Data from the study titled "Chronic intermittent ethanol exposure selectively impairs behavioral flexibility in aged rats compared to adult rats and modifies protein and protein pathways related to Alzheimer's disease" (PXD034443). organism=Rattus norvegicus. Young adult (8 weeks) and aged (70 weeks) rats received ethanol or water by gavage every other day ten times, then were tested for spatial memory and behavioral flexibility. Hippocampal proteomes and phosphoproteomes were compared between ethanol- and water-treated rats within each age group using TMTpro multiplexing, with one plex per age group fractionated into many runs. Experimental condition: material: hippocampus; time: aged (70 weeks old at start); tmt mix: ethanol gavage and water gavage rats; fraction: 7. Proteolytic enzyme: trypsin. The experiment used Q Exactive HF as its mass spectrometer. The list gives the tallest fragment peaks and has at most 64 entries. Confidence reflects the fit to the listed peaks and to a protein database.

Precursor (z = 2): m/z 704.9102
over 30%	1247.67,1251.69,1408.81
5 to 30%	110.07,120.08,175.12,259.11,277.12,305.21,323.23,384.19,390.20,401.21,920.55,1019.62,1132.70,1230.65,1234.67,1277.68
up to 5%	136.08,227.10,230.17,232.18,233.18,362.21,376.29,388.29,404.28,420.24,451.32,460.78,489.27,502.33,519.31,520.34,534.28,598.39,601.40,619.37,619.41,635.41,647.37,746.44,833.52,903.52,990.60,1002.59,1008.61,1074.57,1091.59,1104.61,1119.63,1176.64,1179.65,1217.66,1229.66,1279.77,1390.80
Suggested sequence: (ac)-SFLVSK(tmtpro)PER (prob. 99%)
Mods: acetylation on the N-terminus and a TMTpro tag on K6; Calculated mass: 1407.8047 Da; Matched intensity: 43%; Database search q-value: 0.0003; Organism: Rattus norvegicus; Observed mass: 1407.806 Da; Residues whose order the peaks leave open: P7-E8
Interpreted peaks:
ion	m/z
y_1	175.12
y_3	401.21
y_4	833.52
y_5	920.55
y_5^2	460.78
y_6	1019.62
y_7	1132.70
y_8	1279.77
b_2	277.12
b_3	390.20
b_4	489.27
b_6	1008.61
y_3-17	384.19
y_5-17	903.52
y_6-17	1002.59
b_2-18	259.11
b_6-18	990.60
a_3	362.21
precursor	1408.81
internal VSK(tmtpro)-18	601.40
internal VSK(tmtpro)	619.41
internal SK(tmtpro)PE	746.44
imm F	120.08
whole tag	305.21